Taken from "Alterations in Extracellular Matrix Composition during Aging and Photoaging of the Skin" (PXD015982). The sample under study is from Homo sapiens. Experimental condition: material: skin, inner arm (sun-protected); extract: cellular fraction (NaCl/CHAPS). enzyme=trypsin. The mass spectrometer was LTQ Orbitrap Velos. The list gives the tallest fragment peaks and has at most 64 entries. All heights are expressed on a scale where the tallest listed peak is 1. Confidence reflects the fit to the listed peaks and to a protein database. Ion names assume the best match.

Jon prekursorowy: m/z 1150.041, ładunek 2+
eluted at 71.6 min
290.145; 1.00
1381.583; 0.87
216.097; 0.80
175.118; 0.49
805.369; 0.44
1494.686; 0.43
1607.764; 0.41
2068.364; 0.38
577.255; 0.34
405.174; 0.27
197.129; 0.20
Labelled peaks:
175.12: y1 +R
290.15: y2 +D
405.17: y3 +D
577.26: y5 +TA
805.37: y7 +EV
1381.58: y12
1607.76: y14 +IL
216.10: b2 +NT
1494.69: b13
Interpretation: NTEISFILGQEFDEVTADDR (fairly confident, 90%)
Formula: C99H151N25O38; Monoisotopic mass: 2298.0652 Da; Intensity explained: 90%; Bonds covered: 8 of 19; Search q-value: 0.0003; Taxon: Homo sapiens; Residues whose order the peaks leave open: N1-T2, E3-F6, G9-D13, E14-V15, T16-A17